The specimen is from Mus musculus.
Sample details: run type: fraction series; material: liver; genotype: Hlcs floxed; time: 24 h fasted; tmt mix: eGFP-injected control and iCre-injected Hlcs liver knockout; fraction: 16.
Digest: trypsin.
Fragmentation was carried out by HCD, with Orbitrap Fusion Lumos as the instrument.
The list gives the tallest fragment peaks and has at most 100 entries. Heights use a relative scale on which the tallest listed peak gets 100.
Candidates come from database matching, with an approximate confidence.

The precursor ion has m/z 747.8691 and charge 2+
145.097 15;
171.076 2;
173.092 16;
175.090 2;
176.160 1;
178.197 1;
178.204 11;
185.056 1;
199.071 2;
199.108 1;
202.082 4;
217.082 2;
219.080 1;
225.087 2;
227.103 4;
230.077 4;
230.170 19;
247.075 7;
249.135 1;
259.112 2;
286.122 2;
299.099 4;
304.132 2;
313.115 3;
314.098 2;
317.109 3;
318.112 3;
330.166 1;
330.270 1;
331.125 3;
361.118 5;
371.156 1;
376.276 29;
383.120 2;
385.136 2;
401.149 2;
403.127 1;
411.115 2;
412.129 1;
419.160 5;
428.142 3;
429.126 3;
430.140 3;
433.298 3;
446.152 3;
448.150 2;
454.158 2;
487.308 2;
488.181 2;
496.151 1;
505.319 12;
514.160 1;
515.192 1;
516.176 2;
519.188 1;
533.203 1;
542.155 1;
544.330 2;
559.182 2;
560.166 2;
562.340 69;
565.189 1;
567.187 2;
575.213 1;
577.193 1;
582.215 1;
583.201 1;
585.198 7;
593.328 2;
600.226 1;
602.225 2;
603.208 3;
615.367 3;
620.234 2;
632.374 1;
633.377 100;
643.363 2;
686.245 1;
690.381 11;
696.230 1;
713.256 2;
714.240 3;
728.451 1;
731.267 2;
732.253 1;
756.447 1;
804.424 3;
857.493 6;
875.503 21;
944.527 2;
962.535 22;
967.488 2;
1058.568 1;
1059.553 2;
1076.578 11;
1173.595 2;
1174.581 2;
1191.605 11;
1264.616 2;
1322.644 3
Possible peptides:
- TAMDNSEIAGEK(tmt) | 0.99
Modified residues: a TMT 6/10/11-plex tag on K12
Monoisotopic mass: 1493.7235 Da
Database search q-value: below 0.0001
Protein match: MICOS complex subunit Mic60 (Immt, Q8CAQ8)
Protein's organism: Mus musculus
Precursor neutral mass: 1493.724 Da
Stretches of unproven order: T1-A2, E7-I8
Fragment matches:
145.10 → a2
173.09 → b2
199.07 → int SE-H2O
202.08 → int NS
217.08 → int SE
219.08 → int MD-CO
230.08 → int DN
230.17 → whole tag
247.08 → int MD
286.12 → b3-H2O
299.10 → int DNS-H2O
304.13 → b3
313.12 → int NSE-H2O
317.11 → int DNS
318.11 → int AMD
330.17 → int SEI
331.13 → int NSE
361.12 → int MDN
376.28 → y1
401.15 → b4-H2O
419.16 → b4
446.15 → int DNSE
448.15 → int MDNS
487.31 → y2-H2O
505.32 → y2
515.19 → b5-H2O
516.18 → b5-NH3
533.20 → b5
544.33 → y3-H2O
562.34 → y3
602.23 → b6-H2O
603.21 → b6-NH3
615.37 → y4-H2O
620.23 → b6
633.38 → y4
728.45 → y5-H2O
731.27 → b7-H2O
732.25 → b7-NH3
857.49 → y6-H2O
875.50 → y6
944.53 → y7-H2O
962.54 → y7
1058.57 → y8-H2O
1059.55 → y8-NH3
1076.58 → y8
1173.60 → y9-H2O
1174.58 → y9-NH3
1191.61 → y9
1322.64 → y10